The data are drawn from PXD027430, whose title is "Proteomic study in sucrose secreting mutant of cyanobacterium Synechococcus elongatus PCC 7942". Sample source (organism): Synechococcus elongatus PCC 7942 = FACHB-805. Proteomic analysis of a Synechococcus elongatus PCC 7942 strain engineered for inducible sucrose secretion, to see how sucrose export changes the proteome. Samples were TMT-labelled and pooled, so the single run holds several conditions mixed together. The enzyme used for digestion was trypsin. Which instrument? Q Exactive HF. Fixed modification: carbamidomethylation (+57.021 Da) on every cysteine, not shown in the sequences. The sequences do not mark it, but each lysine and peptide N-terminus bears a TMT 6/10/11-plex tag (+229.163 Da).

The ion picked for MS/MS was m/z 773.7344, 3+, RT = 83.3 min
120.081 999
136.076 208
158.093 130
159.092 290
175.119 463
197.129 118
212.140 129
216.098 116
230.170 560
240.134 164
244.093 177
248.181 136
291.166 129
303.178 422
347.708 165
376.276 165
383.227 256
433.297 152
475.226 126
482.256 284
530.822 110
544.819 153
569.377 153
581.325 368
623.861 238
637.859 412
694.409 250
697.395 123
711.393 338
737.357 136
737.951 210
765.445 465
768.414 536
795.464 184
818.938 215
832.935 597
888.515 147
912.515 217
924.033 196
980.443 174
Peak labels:
* 175.119 = y1 +R
* 303.178 = y3 +AG
* 475.226 = y5 +GD
* 737.357 = y7 +YV
* 980.443 = y9 +NE
* 482.256 = b2 +HD
* 581.325 = b3 +V
* 291.166 = b3^2+
* 694.409 = b4 +I
* 347.708 = b4^2+
* 765.445 = b5 +A
* 383.227 = b5^2+
* 912.515 = b6 +F
* 158.093 = y1-NH3
* 216.098 = internal TN
* 244.093 = internal NE
* 120.081 = immonium F
* 136.076 = immonium Y
* 230.170 = intact tag
Best hit: HDVIAFLTNVNEYVGDAGR (99%)
Modifications: only the fixed ones | Mass error: -1.9 ppm | Intensity explained: 54% | Precursor neutral mass: 2318.181 Da | Stretches of unproven order: H1-D2, L7-V10, N11-E12, Y13-V14, G15-D16, A17-G18